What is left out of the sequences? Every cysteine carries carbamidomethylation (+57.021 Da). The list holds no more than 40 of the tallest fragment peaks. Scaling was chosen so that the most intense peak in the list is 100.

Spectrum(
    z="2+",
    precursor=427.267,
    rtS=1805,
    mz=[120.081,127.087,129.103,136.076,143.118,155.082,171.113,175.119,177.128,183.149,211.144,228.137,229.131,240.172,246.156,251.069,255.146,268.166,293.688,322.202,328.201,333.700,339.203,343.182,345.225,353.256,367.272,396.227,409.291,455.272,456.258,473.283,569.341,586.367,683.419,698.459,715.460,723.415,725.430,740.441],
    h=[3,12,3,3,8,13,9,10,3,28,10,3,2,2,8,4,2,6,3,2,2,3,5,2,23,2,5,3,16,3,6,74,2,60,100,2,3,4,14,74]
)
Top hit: LGPLQVAR [99%]
Mods: none | Elemental formula: C38H68N12O10 | Calculated mass: 852.5181 Da | Intensity explained: 88% | Residues the ladder does not order: none
Annotated peaks: int(GP-CO) at 127.087; a_2 at 143.118; int(GP) at 155.082; b_2 at 171.113; y_1 at 175.119; int(PL-CO) at 183.149; int(PL) at 211.144; y_2-NH3 at 229.131; a_3 at 240.172; y_2 at 246.156; b_3 at 268.166; y_5^2 at 293.688; y_3-NH3 at 328.201; y_6-NH3^2 at 333.700; int(PLQ) at 339.203; y_3 at 345.225; int(GPLQ) at 396.227; y_4-H2O at 455.272; y_4-NH3 at 456.258; y_4 at 473.283; y_5-NH3 at 569.341; y_5 at 586.367; y_6 at 683.419; y_7-NH3 at 723.415; y_7 at 740.441

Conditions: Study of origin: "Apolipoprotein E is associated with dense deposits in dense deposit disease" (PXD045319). The material is from Homo sapiens. The sample was digested using trypsin.